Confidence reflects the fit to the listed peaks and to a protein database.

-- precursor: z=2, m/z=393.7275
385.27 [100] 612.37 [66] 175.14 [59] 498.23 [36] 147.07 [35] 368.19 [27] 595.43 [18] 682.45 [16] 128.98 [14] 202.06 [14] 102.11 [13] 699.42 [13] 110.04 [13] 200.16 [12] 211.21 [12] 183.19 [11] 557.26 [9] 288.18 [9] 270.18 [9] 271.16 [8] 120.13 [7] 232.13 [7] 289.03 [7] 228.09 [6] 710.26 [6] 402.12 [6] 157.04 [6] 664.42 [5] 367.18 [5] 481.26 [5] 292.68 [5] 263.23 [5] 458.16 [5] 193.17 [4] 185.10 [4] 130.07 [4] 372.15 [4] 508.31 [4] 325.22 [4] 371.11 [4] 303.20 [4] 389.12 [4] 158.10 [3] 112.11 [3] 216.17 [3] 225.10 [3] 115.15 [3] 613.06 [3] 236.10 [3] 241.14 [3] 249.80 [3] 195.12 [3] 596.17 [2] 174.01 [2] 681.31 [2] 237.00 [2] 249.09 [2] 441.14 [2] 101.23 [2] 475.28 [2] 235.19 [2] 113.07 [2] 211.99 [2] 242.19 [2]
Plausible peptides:
1) SSNLPLR: 99%
Formula: C33H59N11O11 | Intensity explained: 45% | Backbone bonds with an ion: 6 of 6 | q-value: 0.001 | Observed mass: 785.440 Da | Order not shown by the fragments: none
Interpreted peaks: 147.07 = a2 | 175.14 = y1 | 270.18 = y2-H2O | 288.18 = y2 | 368.19 = y3-NH3 | 402.12 = b4 | 498.23 = y4 | 595.43 = y5-NH3 or b6-NH3 | 612.37 = y5 | 682.45 = y6-NH3 | 699.42 = y6

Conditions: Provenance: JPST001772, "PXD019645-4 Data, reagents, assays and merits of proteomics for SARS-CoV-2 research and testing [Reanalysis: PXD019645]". Cell lysates digested, fractionated, analysed by LC-MS/MS on an Orbitrap Fusion Lumos. Proteins were proteolysed with trypsin. Data acquired on Orbitrap Fusion Lumos. Fragment m/z values are accurate only to about 0.5.